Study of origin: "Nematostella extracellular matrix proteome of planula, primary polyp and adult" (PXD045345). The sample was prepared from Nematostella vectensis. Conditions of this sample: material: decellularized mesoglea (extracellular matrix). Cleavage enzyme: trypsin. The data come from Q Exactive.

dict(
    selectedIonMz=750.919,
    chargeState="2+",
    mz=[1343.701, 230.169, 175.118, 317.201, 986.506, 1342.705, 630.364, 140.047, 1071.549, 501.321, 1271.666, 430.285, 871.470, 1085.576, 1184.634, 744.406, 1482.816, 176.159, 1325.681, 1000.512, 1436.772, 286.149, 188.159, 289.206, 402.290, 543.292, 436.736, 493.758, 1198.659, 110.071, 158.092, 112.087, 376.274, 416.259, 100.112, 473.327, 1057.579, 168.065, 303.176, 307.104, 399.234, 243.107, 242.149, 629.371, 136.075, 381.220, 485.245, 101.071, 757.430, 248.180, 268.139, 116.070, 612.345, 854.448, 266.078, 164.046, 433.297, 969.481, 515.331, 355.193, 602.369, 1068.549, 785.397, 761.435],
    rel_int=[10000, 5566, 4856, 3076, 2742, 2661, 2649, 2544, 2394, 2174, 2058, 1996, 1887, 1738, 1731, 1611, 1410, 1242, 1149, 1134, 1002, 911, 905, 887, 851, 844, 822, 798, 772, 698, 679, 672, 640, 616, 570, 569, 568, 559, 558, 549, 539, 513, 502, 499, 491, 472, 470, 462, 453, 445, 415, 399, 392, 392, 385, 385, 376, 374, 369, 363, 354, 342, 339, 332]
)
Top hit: (tmt)-SLAENQNVLQR, probability 0.99
Molecular formula: C60[13C]4H110N19[15N]O21; Theoretical neutral mass: 1499.8259 Da; Share of listed intensity explained: 57%; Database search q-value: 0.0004; Species: Nematostella vectensis; Stretches of unproven order: none
Peaks accounted for: {"Q immonium": 101.07, "R-NH3 immonium": 112.09, "y1-NH3": 158.09, "y1": 175.12, "cleaved tag": 230.17, "LQ internal": 242.15, "NQ internal": 243.11, "y2-NH3": 286.15, "a1": 289.21, "y2": 303.18, "b1": 317.20, "y3-NH3": 399.23, "a2": 402.29, "y3": 416.26, "b2": 430.29, "a3": 473.33, "b3": 501.32, "y4": 515.33, "a4": 602.37, "y5": 629.37, "b4": 630.36, "b5": 744.41, "y6": 757.43, "b6-H2O": 854.45, "y7": 871.47, "b7-NH3": 969.48, "b7": 986.51, "y8": 1000.51, "a8": 1057.58, "b8-NH3": 1068.55, "y9": 1071.55, "b8": 1085.58, "y10": 1184.63, "b9": 1198.66}